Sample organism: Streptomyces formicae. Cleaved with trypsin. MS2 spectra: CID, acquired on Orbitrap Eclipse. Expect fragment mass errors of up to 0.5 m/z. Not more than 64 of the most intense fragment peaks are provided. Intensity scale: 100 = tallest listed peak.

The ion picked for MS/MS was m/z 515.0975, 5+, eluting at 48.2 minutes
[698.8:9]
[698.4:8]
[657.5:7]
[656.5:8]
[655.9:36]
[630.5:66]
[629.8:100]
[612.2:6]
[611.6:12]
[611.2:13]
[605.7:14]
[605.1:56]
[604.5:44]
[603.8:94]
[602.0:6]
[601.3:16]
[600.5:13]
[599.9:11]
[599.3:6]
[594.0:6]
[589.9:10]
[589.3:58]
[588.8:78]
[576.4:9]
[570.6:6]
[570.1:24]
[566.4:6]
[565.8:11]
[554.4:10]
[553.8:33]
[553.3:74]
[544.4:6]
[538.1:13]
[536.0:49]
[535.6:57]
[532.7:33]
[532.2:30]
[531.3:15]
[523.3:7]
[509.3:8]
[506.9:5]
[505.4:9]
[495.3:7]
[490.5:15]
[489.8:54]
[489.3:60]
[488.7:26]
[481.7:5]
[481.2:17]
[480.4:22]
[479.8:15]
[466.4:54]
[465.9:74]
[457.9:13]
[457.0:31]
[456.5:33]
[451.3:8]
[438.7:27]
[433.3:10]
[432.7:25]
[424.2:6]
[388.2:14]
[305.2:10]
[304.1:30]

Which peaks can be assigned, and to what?
y1 +K[TMTpro] at 451.3, b2 +[TMTpro]-QR at 589.3, b7(2+) at 565.8, b9(2+) +AG at 629.8, b10(2+) +H at 698.4

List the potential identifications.
[TMTpro]-QREEIVAAGHAQLAADRK[TMTpro] [99%]

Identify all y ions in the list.
y1.

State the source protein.
ATP synthase subunit b (atpF, A0A291QGD3), residues 114 to 131.